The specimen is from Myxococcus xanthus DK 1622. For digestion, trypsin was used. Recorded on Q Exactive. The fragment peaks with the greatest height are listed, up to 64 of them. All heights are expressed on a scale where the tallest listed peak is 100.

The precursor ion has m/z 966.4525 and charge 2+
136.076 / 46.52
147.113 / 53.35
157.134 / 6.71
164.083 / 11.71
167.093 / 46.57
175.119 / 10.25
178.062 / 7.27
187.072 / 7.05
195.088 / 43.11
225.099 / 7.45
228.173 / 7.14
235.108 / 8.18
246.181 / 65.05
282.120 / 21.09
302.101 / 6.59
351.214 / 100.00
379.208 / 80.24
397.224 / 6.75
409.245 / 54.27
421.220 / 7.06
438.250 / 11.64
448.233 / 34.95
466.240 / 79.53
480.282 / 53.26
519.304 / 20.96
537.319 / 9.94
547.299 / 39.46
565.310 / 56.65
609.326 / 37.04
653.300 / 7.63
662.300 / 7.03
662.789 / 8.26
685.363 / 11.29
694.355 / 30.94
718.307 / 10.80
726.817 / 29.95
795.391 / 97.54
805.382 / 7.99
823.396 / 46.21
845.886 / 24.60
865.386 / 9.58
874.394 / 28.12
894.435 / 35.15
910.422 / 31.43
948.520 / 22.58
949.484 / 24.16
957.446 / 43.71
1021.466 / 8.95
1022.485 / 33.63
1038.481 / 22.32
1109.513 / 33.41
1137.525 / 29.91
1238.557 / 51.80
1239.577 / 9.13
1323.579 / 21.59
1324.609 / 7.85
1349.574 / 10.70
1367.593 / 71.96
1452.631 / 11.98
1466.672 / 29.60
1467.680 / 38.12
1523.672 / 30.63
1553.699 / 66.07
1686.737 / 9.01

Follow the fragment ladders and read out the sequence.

Precursor: m/z 966.4525; charge: 2+; neutral mass: 1930.890 Da.

y ions, from the C-terminus, starting at water plus a proton (19.018):
y1 147.113: +128.095 = K
y2 246.181: +99.068 = V
y3 409.245: +163.064 = Y
y4 480.282: +71.037 = A
y5 609.326: +129.044 = E
y 795.391: +186.065 = possibly W, or A + D, or E + G
y 910.422: +115.031 = D
y 1038.481: +128.059 = Q
y 1109.513: +71.032 = A
y 1238.557: +129.044 = E
y 1367.593: +129.036 = E
y 1466.672: +99.079 = V
y 1553.699: +87.027 = S
Remainder from the last y ion to MH+: 378.20 = an open gap

b series, read from the N-terminus, starting from a proton (1.007):
b 379.208: +378.201 = an open gap
b 466.240: +87.032 = S
b 565.310: +99.070 = V
b 694.355: +129.045 = E
b 823.396: +129.041 = E
b 894.435: +71.039 = A
b 1022.485: +128.050 = Q
b 1137.525: +115.040 = D
b 1323.579: +186.054 = possibly A + D, or E + G
b 1452.631: +129.052 = E
b 1523.672: +71.041 = A
b 1686.737: +163.065 = Y
Mass difference, last b ion to MH+ minus H2O: 227.15 = possibly A + R, or K + V

Reading, N- to C-terminus: <gap 378.201>SVEEAQD<gap 186.054>EAYVK (unresolved stretches are given as masses).

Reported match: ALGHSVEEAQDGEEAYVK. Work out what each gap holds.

- ALGH: calculated 378.202, observed 378.201
- GE: calculated 186.064, observed 186.054
Whole peptide: calculated 1930.891 Da, measured 1930.890.

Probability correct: 0.99
Fragment ions:
* 136.076 = immonium Y
* 147.113 = y_1
* 157.134 = a_2
* 167.093 = int(GH-CO)
* 187.072 = int(GE)
* 195.088 = int(GH)
* 225.099 = int(HS)
* 228.173 = y_2-H2O
* 235.108 = int(AY)
* 246.181 = y_2
* 282.120 = int(GHS)
* 302.101 = int(DGE)
* 351.214 = a_4
* 379.208 = b_4
* 409.245 = y_3
* 438.250 = a_5
* 448.233 = b_5-H2O
* 466.240 = b_5
* 480.282 = y_4
* 537.319 = a_6
* 547.299 = b_6-H2O
* 565.310 = b_6
* 609.326 = y_5
* 653.300 = b_13-H2O++
* 662.300 = b_13++
* 694.355 = b_7
* 718.307 = b_14-NH3++
* 726.817 = b_14++
* 795.391 = y_7
* 805.382 = b_8-H2O
* 823.396 = b_8
* 845.886 = y_15++
* 865.386 = y_16-H2O++
* 874.394 = y_16++
* 894.435 = b_9
* 910.422 = y_8
* 957.446 = precursor-H2O++
* 1021.466 = y_9-NH3
* 1022.485 = b_10
* 1038.481 = y_9
* 1109.513 = y_10
* 1137.525 = b_11
* 1238.557 = y_11
* 1323.579 = b_13
* 1349.574 = y_12-H2O
* 1367.593 = y_12
* 1452.631 = b_14
* 1466.672 = y_13
* 1467.680 = y_13 13C
* 1523.672 = b_15
* 1553.699 = y_14
* 1686.737 = b_16